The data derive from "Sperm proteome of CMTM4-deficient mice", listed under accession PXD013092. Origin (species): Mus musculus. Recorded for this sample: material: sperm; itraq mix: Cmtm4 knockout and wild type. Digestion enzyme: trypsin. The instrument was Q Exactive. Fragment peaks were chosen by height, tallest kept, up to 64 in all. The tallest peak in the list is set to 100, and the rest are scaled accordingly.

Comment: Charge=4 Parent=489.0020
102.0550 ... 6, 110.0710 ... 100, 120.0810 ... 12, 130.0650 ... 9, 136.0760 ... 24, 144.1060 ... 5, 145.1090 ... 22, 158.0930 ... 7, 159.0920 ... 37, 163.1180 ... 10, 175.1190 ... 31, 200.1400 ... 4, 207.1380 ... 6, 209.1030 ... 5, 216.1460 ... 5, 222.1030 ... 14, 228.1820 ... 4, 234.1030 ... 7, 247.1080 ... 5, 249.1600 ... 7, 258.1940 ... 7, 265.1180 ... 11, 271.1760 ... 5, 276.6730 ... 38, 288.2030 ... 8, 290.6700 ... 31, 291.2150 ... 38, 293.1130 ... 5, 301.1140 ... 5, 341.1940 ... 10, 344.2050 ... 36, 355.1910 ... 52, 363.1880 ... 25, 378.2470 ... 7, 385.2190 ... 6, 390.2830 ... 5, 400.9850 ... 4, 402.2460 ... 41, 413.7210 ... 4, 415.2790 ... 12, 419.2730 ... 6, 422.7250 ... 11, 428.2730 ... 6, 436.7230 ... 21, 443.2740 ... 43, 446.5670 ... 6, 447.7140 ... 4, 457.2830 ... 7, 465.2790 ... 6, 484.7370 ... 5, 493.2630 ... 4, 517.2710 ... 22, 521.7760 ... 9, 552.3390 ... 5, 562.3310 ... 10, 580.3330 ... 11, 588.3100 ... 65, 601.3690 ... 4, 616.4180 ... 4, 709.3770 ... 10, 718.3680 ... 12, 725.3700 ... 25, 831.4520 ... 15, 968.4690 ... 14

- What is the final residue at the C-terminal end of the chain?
  Arginine, i.e. R.

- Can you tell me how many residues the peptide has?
  It has 15 residues.

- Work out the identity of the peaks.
  102.06: immonium E, 110.07: immonium H, 136.08: immonium Y, 145.11: intact tag, 158.09: y1-NH3+, 159.09: immonium W, 175.12: y1+, 209.10: int HA, 216.15: b1+, 265.12: int EY-CO, 271.18: y2-NH3+, 288.20: y2+, 290.67: b4++, 293.11: int EY, 301.11: int ADN, 344.21: b2+, 355.19: b5++, 363.19: y6++, 385.22: y3-NH3+, 402.25: y3+, 415.28: a3+, 436.72: b6++, 443.27: b3+, 447.71: y7-NH3++, 484.74: y8++, 493.26: b7++, 517.27: y4+, 521.78: b8++, 552.34: a4+, 580.33: b4+, 588.31: y5+, 709.38: b5+, 725.37: y6+, 968.47: y8+

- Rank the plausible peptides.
  (itraq4)-AQVHEYLGWHADNIR (prob. 99%)

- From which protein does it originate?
  Glutathione S-transferase theta-2 (Gstt2, Q61133), residues 93 to 107.